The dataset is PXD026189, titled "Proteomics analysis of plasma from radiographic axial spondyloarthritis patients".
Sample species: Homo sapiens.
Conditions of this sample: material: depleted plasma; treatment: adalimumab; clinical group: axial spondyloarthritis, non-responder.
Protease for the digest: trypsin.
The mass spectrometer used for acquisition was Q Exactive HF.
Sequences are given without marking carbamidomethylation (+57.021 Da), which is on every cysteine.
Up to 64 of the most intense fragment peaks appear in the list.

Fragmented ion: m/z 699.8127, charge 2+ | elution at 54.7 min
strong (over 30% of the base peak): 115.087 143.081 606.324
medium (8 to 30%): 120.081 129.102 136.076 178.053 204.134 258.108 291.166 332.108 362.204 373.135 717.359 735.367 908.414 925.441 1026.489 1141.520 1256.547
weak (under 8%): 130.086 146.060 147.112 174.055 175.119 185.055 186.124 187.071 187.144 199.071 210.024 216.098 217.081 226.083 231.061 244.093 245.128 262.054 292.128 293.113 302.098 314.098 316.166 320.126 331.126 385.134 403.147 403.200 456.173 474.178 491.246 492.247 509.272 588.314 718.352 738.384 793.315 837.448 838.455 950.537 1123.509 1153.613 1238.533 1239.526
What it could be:
1. AADDTW(kyn)EPFASGK 0.90
Elemental formula: C61H87N15O23
Calculated mass: 1397.6099 Da
Error: +0.7 ppm
Source protein: Transthyretin (TTR, P02766)
Precursor neutral mass: 1397.611 Da
Ion assignments:
a2: 115.087
imm(F): 120.081
y1-H2O: 129.102
y1-NH3: 130.086
b2: 143.081
y1: 147.112
y2-H2O: 186.124
internal-AD: 187.071
internal-DT-H2O: 199.071
y2: 204.134
internal-ASG: 216.098
internal-DT: 217.081
internal-DD: 231.061
internal-PF: 245.128
b3: 258.108
y3: 291.166
internal-TW(kyn): 292.128
internal-ADD: 302.098
internal-DDT-H2O: 314.098
internal-PFA: 316.166
internal-W(kyn)E: 320.126
internal-DDT: 332.108
y4: 362.204
b4: 373.135
internal-ADDT: 403.147
internal-PFAS: 403.200
b5-H2O: 456.173
b5: 474.178
y5-NH3: 492.247
y5: 509.272
y6-H2O: 588.314
y6: 606.324
y7-H2O: 717.359
y7: 735.367
y8-NH3: 908.414
y8: 925.441
y9: 1026.489
y10-H2O: 1123.509
y10: 1141.520
y11-H2O: 1238.533
y11-NH3: 1239.526
y11: 1256.547